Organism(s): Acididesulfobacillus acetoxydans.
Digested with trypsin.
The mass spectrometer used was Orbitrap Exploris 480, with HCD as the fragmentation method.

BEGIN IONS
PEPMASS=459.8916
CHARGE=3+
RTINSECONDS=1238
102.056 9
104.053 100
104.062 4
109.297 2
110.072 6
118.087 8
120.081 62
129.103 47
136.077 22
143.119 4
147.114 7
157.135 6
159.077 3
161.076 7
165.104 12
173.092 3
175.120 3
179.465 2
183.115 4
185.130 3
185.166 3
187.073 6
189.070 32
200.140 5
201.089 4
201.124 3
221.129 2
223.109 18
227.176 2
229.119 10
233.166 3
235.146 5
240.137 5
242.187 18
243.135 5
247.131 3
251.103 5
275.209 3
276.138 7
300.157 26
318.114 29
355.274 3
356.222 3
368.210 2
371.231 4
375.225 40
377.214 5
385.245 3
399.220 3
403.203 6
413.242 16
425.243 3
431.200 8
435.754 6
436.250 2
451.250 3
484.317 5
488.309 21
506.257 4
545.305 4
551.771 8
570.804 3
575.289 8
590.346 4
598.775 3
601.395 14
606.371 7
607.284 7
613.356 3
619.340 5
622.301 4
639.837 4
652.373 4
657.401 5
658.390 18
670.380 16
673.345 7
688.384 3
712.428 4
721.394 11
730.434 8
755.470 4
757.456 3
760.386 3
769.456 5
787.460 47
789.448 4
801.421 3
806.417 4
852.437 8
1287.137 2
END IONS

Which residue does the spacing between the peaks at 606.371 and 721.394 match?
The gap is 115.023, which matches aspartate (D), residue mass 115.027.

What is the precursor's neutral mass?
That works out to 1376.653 Da: (m/z − 1.00728) × 3.

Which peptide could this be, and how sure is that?
- FQSYMDALM[+15.9949]KK (0.95)

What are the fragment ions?
immonium M at 104.053, immonium F at 120.081, y1-H2O at 129.103, immonium Y at 136.077, y1 at 147.114, y2 at 275.209, b2 at 276.138, internal-DAL at 300.157, y9^2 at 551.771, y5 at 606.371, b10-H2O^2 at 607.284, y6-CH4SO at 657.401, y6 at 721.394, y7 at 852.437
Another precursor seems to contribute: MGEIIKEV, 2+, precursor 459.75. Ions: y1 at 118.087, b2 at 189.070, y2 at 247.131, b3 at 318.114, y3 at 375.225, b4 at 431.200, y4 at 488.309, y5 at 601.395, y7 at 787.460, b7 at 801.421